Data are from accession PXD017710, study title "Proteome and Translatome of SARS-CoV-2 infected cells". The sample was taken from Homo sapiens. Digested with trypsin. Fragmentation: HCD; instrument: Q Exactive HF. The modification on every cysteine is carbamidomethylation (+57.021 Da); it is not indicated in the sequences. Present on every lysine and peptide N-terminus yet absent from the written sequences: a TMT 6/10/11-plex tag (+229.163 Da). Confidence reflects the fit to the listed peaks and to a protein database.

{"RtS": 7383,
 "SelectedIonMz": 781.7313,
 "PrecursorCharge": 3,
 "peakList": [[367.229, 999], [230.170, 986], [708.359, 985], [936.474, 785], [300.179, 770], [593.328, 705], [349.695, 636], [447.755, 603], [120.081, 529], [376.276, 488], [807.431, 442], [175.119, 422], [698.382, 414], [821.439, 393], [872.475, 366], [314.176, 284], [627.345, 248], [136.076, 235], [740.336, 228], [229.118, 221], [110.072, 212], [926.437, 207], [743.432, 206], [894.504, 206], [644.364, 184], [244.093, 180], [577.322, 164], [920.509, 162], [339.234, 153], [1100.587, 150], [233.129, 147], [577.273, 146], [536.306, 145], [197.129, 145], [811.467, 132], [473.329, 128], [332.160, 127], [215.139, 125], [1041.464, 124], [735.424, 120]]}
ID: M(ox)VTMVEIDQMVIDGCK - 95%
PTMs: oxidation on M1; Calculated mass: 2342.1760 Da; Share of listed intensity explained: 44%; Bonds covered: 9 of 15; Neutral mass: 2342.172 Da
Labelled peaks:
mz,ion
376.276,y1
536.306,y2
593.328,y3
821.439,y5
920.509,y6
577.322,b3
708.359,b4
807.431,b5
936.474,b6
644.364,b4-CH4SO
743.432,b5-CH4SO
872.475,b6-CH4SO
1100.587,b8-CH4SO
230.170,whole tag